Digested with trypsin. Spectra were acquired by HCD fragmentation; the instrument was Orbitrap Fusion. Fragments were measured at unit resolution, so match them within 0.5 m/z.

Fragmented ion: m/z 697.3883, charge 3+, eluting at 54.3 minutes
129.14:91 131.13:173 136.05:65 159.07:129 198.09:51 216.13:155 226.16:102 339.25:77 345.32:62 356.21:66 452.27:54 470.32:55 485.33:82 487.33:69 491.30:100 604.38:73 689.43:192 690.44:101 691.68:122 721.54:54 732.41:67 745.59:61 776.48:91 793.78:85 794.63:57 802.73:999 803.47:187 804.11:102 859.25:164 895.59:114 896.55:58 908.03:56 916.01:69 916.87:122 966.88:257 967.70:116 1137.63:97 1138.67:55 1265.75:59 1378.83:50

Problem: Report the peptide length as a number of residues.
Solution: The peptide has 18 residues.

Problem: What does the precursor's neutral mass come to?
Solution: With 1.00728 as the proton mass, (m/z − 1.00728) × 3 = 2089.143 Da.

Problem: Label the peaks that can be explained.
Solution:
  491.30 y4+
  604.38 y5+ +L
  732.41 y6+ +Q
  895.59 y7+ +Y
  1137.63 y9+ +EL
  1265.75 y10+ +K
  1378.83 y11+ +L
  802.73 y13++ +PQ
  859.25 y14++ +L
  916.01 y15++ +N
  966.88 y16++ +T
  159.07 b2+ +SA
  487.33 b5+ +TNL
  908.03 b16++
  129.14 y1-H2O+
  356.21 b4-H2O+
  470.32 b5-NH3+
  131.13 a2+
  691.68 precursor-H2O+++
  136.05 immonium Y
  896.55 y7+ isotope
  1138.67 y9+ isotope

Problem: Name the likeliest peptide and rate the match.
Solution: SATNLPQLKELYQLSKEK
Assignment confidence: secure
Runners-up: n/a